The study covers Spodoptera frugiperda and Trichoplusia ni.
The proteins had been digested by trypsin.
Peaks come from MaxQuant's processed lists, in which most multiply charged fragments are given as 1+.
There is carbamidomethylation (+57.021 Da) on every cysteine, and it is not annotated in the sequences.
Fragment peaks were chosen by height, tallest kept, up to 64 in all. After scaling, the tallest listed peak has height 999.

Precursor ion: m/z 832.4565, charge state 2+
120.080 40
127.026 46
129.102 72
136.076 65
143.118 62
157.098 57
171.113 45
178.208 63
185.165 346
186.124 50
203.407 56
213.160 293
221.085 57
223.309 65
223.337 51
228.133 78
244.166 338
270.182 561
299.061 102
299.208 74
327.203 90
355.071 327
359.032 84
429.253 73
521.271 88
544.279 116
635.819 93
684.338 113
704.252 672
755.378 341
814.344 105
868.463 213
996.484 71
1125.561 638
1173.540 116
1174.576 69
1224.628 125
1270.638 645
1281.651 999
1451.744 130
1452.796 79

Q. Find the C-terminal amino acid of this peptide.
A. Lysine, symbol K.

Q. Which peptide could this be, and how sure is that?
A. IVGIGVEQLAYNYPK
Certainty: 99%

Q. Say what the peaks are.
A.
129.102  y1-18
136.076  immonium Y
143.118  internal GI-28
157.098  internal VG
171.113  internal GI
185.165  a2
213.160  b2
228.133  internal GIG
244.166  y2
270.182  b3
327.203  internal VGIG
521.271  y4
684.338  y5
755.378  y6
868.463  y7
1125.561  y9
1224.628  y10
1281.651  y11

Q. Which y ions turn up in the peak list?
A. y2, y4, y5, y6, y7, y9, y10 and y11.

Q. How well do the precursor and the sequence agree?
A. Taking 832.4563 as the calculated m/z, the error equals +0.2 ppm.

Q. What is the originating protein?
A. Chloride channel protein (LOC113504294, A0A7E5WQA5, Trichoplusia ni), residues 586 to 600.

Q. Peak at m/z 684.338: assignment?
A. m/z 684.338 is identified as y5, representing the last 5 residues (YNYPK), charge 1+.